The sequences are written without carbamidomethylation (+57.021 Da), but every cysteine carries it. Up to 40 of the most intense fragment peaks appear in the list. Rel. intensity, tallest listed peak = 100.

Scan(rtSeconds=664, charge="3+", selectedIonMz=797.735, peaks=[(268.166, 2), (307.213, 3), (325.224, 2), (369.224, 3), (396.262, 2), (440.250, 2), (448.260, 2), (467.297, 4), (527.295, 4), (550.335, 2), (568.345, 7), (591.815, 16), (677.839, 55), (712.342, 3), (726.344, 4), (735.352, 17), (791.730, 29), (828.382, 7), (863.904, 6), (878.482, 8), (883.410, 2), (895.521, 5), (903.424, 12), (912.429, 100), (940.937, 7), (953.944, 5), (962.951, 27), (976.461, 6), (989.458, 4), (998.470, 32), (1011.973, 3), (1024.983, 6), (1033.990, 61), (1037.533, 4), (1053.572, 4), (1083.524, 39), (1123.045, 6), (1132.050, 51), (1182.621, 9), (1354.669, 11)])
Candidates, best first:
* KPVAATPAGEN[+0.9840]GDESAPTTARPPR 99%
PTMs: deamidation on N11 | Monoisotopic mass: 2390.1826 Da | Share of listed intensity explained: 95% | Bond coverage: 14 of 23 | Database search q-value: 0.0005
What each peak is: internal PVA 268.166; b3-H2O 307.213; b3 325.224; y3 369.224; b4 396.262; internal PVAAT 440.250; y8^2 448.260; b5 467.297; y10^2 527.295; b6-H2O 550.335; b6 568.345; y11^2 591.815; y13^2 677.839; y14-H2O^2 726.344; y14^2 735.352; precursor-H2O^3 791.730; y16^2 828.382; y17^2 863.904; y8-NH3 878.482; y18-H2O^2 903.424; y18^2 912.429; y19-H2O^2 953.944; y19^2 962.951; y20-H2O^2 989.458; y20^2 998.470; y21-H2O^2 1024.983; y21^2 1033.990; b11 1037.533; y10 1053.572; y22^2 1083.524; y23-H2O^2 1123.045; y23^2 1132.050; y11 1182.621; y13 1354.669

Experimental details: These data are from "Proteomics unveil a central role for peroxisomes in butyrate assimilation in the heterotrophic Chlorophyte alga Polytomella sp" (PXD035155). The sample material stems from Polytomella sp. SAG 198.80. Experimental condition: strain: SAG 198.80; material: cells; medium: HBP medium with butyrate (1 gC/L); time: exponential growth phase. The proteins underwent trypsin digestion. Spectrometer: Q Exactive HF.